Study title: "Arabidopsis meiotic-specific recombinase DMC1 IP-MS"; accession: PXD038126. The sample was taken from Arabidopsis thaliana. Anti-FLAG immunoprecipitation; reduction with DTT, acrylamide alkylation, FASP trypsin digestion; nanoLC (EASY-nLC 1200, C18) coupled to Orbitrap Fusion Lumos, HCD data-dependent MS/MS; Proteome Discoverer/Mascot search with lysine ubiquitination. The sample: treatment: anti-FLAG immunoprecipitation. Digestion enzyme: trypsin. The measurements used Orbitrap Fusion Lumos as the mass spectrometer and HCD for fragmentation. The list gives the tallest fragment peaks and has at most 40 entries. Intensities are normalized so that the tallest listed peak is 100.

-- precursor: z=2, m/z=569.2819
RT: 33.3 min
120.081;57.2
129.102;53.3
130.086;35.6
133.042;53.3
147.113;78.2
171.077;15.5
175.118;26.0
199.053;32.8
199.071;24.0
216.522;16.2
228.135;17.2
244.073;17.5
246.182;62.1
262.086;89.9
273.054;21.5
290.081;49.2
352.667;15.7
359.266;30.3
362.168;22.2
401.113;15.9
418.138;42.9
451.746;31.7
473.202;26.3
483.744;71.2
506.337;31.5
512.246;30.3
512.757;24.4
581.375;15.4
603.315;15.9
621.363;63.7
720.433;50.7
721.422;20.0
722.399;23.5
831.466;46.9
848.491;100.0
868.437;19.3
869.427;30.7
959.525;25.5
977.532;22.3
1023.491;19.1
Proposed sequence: C(cam)EQVDFIVK (very strong, 99%)
Bonds covered: 8 of 8
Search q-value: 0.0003
Fragment matches:
- 120.081: F immonium
- 129.102: y1-H2O
- 130.086: y1-NH3
- 133.042: a1
- 147.113: y1
- 228.135: internal QV
- 246.182: y2
- 262.086: a2
- 290.081: b2
- 359.266: y3
- 401.113: b3-NH3
- 418.138: b3
- 506.337: y4
- 621.363: y5
- 720.433: y6
- 831.466: y7-NH3
- 848.491: y7
- 959.525: y8-H2O
- 977.532: y8